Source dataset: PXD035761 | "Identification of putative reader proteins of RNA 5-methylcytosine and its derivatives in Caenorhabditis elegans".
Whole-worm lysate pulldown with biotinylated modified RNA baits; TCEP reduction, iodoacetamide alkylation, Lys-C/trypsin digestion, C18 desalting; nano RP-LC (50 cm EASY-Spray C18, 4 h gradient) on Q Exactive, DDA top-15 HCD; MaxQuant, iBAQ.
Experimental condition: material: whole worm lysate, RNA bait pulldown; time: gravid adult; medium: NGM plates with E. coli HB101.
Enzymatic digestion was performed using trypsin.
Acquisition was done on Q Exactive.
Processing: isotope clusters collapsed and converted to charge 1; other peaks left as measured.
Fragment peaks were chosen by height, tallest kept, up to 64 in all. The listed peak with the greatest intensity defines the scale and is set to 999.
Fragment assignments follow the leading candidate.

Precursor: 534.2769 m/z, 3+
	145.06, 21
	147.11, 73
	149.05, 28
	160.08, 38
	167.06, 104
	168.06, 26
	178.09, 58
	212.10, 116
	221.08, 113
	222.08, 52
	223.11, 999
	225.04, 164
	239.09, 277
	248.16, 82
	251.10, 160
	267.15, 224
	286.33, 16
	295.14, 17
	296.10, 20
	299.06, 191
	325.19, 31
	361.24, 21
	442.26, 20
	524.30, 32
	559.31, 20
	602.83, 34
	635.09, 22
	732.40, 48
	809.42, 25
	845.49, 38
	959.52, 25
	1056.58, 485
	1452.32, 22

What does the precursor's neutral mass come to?
In daltons, 1599.809, from (m/z − 1.00728) × 3.

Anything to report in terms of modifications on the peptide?
No, there is none to report.

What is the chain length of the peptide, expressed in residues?
The peptide has 13 residues.

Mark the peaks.
147.11 [y1 +K]; 248.16 [y2 +T]; 361.24 [y3 +I]; 524.30 [y4 +Y]; 732.40 [y6 +AH]; 845.49 [y7 +L]; 959.52 [y8 +N]; 1056.58 [y9 +P]; 251.10 [b2 +SY]; 223.11 [a2]; 212.10 [int(PN)]; 267.15 [int(FF-CO)]; 295.14 [int(FF)]; 325.19 [int(PNL)]

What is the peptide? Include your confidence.
1. SYFFPNLAHYITK (very strong)

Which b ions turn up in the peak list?
b2.

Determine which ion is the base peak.
You are looking at a2 at m/z 223.11, which corresponds to the first 2 residues (SY), charge 1+, minus CO.

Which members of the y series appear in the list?
y1, y2, y3, y4, y6, y7, y8 and y9.